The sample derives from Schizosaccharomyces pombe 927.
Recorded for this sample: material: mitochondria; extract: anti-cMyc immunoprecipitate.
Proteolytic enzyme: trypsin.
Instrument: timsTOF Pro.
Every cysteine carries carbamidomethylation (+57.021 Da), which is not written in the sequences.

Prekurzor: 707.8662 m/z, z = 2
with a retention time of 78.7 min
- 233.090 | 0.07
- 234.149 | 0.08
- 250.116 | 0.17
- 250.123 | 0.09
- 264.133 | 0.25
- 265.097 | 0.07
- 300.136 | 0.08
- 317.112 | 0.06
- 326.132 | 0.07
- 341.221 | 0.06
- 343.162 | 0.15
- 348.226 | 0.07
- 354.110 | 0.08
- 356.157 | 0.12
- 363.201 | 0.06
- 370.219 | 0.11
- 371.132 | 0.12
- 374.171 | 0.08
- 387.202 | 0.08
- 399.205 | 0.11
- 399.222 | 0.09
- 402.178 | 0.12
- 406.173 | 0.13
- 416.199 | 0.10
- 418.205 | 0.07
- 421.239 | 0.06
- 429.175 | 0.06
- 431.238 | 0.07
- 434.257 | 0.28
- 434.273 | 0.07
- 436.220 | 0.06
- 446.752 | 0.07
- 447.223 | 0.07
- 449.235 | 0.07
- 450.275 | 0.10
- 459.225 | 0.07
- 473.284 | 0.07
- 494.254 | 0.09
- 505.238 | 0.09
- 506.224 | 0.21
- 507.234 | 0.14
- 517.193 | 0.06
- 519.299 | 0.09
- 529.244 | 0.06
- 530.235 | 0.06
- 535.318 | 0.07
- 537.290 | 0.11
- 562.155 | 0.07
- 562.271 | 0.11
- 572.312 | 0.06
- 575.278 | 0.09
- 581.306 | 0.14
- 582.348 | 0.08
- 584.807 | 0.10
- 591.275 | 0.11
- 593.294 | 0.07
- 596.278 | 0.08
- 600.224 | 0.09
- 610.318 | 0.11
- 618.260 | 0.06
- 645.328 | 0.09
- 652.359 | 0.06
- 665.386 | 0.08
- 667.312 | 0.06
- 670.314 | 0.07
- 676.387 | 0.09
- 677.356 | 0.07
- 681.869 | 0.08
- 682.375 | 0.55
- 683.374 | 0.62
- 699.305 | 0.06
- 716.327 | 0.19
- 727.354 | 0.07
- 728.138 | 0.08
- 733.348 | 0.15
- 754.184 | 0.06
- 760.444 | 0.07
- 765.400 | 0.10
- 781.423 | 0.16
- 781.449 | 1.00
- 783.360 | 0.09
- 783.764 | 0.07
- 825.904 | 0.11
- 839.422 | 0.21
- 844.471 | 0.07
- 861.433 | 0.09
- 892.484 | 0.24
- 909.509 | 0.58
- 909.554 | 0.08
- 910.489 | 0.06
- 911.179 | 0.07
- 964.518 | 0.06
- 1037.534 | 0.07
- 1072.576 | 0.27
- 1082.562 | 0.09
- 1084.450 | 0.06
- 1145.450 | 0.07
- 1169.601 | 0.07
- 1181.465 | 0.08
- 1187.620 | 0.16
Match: DLNYQVFTSISK [near certain, 99%]
Elemental formula: C64H99N15O21 | Calculated monoisotopic mass: 1413.7140 Da | Error: +2.7 ppm | Bonds covered: 7 of 11 | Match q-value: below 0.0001 | Source protein: Translocator protein homolog (SPBC725.10, O94327) | Location: 2-13 | Organism: Schizosaccharomyces pombe | Measured neutral mass: 1413.718 Da
Assigned peaks:
mz,ion
781.449,y7
909.509,y8
682.375,y6
434.257,y4
1072.576,y9
892.484,y8-17
506.224,b4
716.327,b6-17
733.348,b6
343.162,b3
406.173,int NYQ
584.807,y10-18(2+)
505.238,int NYQV
234.149,y2
326.132,b3-17
535.318,y5
1169.601,y10-17